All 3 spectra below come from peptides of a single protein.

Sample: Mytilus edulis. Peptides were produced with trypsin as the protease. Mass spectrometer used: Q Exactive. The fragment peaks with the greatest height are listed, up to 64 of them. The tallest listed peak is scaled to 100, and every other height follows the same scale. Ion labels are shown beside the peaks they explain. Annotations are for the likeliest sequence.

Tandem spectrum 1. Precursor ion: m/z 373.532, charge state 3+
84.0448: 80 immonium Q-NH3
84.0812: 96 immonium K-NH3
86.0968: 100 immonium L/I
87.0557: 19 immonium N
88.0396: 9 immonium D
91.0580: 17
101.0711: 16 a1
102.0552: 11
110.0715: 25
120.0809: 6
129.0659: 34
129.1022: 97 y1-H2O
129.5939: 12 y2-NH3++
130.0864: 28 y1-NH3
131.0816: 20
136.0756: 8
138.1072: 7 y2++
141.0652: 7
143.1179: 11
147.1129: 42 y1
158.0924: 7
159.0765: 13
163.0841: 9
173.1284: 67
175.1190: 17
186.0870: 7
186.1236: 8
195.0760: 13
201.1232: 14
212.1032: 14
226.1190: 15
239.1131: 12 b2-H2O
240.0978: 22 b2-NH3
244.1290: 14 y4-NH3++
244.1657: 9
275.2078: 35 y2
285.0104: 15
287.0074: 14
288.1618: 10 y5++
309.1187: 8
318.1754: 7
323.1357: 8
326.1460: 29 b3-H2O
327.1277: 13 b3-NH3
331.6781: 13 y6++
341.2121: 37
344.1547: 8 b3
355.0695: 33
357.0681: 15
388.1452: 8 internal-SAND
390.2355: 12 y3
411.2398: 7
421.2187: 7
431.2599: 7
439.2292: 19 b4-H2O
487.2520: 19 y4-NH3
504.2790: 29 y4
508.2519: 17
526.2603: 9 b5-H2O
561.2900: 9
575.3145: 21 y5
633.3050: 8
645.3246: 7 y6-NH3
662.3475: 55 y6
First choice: QQSLSANDKK
Match confidence: near certain
Could also be: none close

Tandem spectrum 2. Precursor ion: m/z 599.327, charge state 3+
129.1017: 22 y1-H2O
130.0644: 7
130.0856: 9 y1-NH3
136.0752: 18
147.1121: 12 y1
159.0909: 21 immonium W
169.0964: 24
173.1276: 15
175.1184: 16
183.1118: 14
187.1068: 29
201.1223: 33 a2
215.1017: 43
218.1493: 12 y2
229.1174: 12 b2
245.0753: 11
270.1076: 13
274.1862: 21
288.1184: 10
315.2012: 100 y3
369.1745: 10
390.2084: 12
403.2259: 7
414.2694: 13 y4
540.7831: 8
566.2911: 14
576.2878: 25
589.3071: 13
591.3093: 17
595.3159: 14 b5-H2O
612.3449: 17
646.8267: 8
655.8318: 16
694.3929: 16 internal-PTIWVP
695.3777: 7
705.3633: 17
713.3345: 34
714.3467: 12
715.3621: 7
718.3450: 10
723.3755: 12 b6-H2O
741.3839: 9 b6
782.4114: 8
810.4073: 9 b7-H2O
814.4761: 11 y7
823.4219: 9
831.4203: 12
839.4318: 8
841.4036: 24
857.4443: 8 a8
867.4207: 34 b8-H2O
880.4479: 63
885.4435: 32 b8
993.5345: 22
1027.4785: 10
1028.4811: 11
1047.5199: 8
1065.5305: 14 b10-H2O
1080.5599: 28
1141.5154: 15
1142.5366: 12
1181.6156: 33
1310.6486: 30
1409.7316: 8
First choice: EVIRDQSGPTIWVPAK
Match confidence: near certain
Could also be: none close
Likely interfering peptide: VDATVETSLGEKYEVR (3+), giving y1 175.1184, b2 215.1017, y2 274.1862, y3 403.2259, y4 566.2911, y6 823.4219, y7 880.4479, y8 993.5345, y9 1080.5599, y10 1181.6156, y11 1310.6486

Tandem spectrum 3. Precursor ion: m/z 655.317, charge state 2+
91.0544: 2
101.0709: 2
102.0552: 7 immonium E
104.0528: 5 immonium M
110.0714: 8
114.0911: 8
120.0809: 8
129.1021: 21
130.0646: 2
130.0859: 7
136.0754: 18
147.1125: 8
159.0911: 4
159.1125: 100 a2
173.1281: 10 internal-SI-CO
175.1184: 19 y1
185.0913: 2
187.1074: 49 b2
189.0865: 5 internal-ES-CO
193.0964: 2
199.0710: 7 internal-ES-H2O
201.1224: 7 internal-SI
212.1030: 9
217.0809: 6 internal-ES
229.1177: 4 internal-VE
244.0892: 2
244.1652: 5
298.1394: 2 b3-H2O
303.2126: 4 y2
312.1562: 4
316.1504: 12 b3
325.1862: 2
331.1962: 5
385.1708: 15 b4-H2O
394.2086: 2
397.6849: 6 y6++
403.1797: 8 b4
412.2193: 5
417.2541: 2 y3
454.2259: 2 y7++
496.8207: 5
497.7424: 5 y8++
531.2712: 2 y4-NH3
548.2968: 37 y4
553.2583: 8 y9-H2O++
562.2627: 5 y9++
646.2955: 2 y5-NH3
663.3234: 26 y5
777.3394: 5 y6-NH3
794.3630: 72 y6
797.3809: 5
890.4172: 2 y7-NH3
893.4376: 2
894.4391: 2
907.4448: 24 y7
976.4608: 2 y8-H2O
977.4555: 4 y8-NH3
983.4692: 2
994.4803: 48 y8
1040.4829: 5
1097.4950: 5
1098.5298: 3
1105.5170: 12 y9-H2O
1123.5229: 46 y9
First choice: SVESIMDMNKR
Match confidence: near certain
Could also be: none close

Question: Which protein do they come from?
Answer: DLG1 (MEDL_20733, A0A8S3RHZ5).

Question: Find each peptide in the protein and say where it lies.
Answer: QQSLSANDKK (630-639), SVESIMDMNKR (816-826), EVIRDQSGPTIWVPAK (868-883).

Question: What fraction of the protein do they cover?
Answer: Coverage: 37 of 886 residues, 4%.